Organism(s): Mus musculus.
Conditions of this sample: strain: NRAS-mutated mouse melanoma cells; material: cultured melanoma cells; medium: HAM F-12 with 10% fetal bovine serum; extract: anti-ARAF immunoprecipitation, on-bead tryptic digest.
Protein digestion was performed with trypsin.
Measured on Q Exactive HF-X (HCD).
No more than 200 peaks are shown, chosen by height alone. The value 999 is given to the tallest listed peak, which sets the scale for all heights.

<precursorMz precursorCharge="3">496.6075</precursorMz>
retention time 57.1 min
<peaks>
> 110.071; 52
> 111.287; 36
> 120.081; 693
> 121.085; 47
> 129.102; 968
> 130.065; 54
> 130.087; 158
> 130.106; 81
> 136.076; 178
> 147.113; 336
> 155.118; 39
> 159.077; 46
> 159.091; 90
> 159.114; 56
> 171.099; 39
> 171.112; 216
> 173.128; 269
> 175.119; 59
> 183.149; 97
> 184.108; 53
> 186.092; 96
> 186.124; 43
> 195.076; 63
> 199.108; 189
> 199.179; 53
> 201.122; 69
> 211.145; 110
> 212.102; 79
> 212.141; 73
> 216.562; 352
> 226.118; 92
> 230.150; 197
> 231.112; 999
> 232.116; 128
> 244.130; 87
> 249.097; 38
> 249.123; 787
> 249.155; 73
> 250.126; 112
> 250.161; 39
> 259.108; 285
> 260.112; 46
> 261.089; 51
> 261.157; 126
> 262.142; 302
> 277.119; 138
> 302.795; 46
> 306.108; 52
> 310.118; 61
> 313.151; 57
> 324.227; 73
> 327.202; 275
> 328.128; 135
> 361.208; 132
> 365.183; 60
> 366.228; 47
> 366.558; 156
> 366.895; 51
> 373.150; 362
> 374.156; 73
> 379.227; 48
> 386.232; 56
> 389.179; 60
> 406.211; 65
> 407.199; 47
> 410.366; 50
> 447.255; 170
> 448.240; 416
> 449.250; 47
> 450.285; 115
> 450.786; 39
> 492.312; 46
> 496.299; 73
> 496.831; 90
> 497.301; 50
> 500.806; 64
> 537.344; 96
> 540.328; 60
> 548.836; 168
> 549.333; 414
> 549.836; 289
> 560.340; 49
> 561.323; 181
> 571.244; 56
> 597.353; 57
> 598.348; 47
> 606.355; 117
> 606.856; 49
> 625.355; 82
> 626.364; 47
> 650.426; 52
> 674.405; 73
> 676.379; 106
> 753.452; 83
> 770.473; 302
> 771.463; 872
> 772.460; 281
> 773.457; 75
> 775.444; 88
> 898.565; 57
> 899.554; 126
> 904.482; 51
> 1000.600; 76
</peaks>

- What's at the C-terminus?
  K (lysine).

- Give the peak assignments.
  147.113 (y1 +K), 262.142 (y2 +N[+0.9840]), 361.208 (y3 +V), 448.240 (y4 +S), 561.323 (y5 +L), 674.405 (y6 +L), 771.463 (y7 +P), 386.232 (y7^2), 899.554 (y8 +K), 450.285 (y8^2), 1000.600 (y9 +T), 500.806 (y9^2), 549.333 (y10^2 +P), 366.558 (y10^3), 606.355 (y11^2 +N), 277.119 (b2 +EF), 129.102 (y1-18), 130.087 (y1-17), 244.130 (y2-18), 753.452 (y7-18), 540.328 (y10-18^2), 597.353 (y11-18^2), 259.108 (b2-18), 373.150 (b3-18), 571.244 (b5-18), 249.123 (a2), 171.112 (int(PT-28)), 173.128 (int(LS-28)), 183.149 (int(PL-28)), 184.108 (int(NP-28)), 199.108 (int(PT)), 201.122 (int(LS)), 211.145 (int(PL)), 212.102 (int(NP)), 212.141 (int(TK-18)), 230.150 (int(TK)), 313.151 (int(NPT)), 324.227 (int(PLL)), 327.202 (int(PTK)), 625.355 (int(PLLSVN[+0.9840])), 650.426 (int(PTKPLL)), 120.081 (immonium F), 121.085 (immonium F isotope), 130.106 (y1-18 isotope), 250.126 (a2 isotope), 260.112 (b2-18 isotope), 366.895 (y10^3 isotope), 374.156 (b3-18 isotope), 450.786 (y8^2 isotope), 549.836 (y10^2 isotope), 606.856 (y11^2 isotope), 772.460 (y7 isotope), 773.457 (y7 2nd isotope)

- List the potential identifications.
    EFNPTKPLLSVN[+0.9840]K (0.95)